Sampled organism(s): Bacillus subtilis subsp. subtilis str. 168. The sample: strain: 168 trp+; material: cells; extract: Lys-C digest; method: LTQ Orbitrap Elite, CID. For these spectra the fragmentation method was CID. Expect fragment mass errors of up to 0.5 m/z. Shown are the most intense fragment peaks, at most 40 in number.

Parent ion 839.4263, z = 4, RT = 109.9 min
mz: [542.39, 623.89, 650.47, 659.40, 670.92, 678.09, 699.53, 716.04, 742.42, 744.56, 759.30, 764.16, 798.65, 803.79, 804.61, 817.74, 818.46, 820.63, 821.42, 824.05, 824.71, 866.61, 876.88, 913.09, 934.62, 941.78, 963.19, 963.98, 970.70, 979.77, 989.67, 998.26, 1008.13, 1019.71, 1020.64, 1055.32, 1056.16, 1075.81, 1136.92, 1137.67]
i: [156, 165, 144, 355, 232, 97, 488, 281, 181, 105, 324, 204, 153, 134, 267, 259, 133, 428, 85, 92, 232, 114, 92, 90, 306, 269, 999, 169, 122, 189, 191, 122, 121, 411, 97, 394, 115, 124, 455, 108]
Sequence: QC(+57.02)RTNVPNIYAIGDIIEGPPLAHK(+43.01)ASYEGK (prob. 30%)
Explained peaks: 542.39: b9++ | 623.89: b10++ | 659.40: b11++ | 670.92: y12++ | 699.53: y13++ | 716.04: b12++ | 742.42: b6-NH3 | 744.56: b13++ | 759.30: b6 | 764.16: y14++ | 820.63: y15++ | 876.88: y16++ | 934.62: y17++ | 963.19: y18++ | 979.77: b17++ | 1008.13: b18++ | 1019.71: y19++ | 1055.32: y20++ | 1136.92: y21++